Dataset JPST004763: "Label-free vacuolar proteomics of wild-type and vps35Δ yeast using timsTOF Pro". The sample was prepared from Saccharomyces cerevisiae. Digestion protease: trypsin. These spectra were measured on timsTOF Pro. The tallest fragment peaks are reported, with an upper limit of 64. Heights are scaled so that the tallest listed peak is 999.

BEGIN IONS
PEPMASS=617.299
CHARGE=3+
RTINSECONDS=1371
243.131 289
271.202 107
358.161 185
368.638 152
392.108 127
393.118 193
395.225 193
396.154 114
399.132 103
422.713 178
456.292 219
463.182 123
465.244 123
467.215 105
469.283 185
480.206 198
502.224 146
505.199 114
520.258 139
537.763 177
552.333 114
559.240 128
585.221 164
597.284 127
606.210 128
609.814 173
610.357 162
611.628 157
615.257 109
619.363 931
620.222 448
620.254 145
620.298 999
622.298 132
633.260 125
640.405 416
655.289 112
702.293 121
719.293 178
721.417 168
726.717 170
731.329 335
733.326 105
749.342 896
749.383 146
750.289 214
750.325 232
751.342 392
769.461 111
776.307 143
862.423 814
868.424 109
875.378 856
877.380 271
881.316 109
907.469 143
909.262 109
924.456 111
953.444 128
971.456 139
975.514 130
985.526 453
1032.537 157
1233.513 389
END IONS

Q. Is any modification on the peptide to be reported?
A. Yes, this peptide carries oxidation on M2.

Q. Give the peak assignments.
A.
* 358.16 = internal-ELD
* 392.11 = b3
* 422.71 = y7-H2O^2
* 502.22 = y4-NH3
* 505.20 = b4
* 611.63 = precursor-NH3^3
* 620.22 = b5
* 620.30 = y5
* 655.29 = b6-CH4SO
* 719.29 = b6
* 731.33 = y6-H2O
* 749.34 = y6
* 862.42 = y7
* 875.38 = b8
* 975.51 = y8
* 1032.54 = y9

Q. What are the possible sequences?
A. DM[Oxidation]ELDVVGLLETDTQR (confidence 0.99)

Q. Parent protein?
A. Protein CWH43 (CWH43, P25618), residues 709 to 724.

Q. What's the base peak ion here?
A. mz=620.298; ion=y5; description=the last 5 residues (TDTQR), charge 1+

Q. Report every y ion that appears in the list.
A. y5, y6, y7, y8 and y9.

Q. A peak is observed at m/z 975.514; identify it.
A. Identity of m/z 975.514: y8 - the last 8 residues (LLETDTQR), charge 1+.